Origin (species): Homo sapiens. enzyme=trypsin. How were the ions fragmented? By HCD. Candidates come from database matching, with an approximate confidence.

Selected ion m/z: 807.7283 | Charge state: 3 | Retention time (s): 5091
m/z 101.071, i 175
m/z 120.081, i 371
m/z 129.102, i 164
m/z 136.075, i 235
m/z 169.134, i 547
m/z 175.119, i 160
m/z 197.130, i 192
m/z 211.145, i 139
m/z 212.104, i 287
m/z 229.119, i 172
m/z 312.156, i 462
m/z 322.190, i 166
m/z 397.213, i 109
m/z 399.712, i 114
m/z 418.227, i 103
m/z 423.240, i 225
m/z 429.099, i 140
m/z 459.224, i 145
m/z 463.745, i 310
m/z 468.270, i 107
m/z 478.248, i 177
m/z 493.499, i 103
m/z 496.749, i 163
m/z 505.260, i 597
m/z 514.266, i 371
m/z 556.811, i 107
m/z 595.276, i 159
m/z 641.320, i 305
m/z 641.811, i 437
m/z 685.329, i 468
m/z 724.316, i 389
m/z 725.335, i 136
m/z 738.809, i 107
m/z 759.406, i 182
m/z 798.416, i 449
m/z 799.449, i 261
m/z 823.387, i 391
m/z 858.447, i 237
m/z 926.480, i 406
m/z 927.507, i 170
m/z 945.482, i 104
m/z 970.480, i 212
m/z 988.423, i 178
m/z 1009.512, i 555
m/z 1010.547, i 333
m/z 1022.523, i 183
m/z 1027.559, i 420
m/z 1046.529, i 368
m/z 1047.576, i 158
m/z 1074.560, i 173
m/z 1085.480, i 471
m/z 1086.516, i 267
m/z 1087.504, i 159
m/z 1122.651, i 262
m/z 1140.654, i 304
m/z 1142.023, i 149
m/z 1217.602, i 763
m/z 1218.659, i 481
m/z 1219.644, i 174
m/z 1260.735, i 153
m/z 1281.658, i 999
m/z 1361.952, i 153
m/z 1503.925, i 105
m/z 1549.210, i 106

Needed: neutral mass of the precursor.
By the relation M = (m/z − 1.00728) × 3, M is 2420.163 Da.

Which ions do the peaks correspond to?
- imm. Q, 101.071
- imm. F, 120.081
- y1, 175.119
- internal PVD, 312.156
- b3, 322.190
- b7^2, 399.712
- b4, 423.240
- internal PVDF, 459.224
- b8^2, 463.745
- b9-H2O^2, 505.260
- b9^2, 514.266
- y4, 595.276
- b6, 685.329
- y5, 724.316
- b7, 798.416
- y6, 823.387
- b8, 926.480
- b9-H2O, 1009.512
- y8, 1085.480
- y10-CH4SO, 1217.602
- b11-H2O, 1219.644

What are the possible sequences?
AIHTFDLQTLPVDFVEC(cam)LM(ox)R
ID confidence: strong, 90%

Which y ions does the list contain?
y1, y4, y5, y6 and y8.

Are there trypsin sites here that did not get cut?
The peptide contains none.

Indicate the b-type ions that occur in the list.
b3, b4, b6, b7, b8 and b9.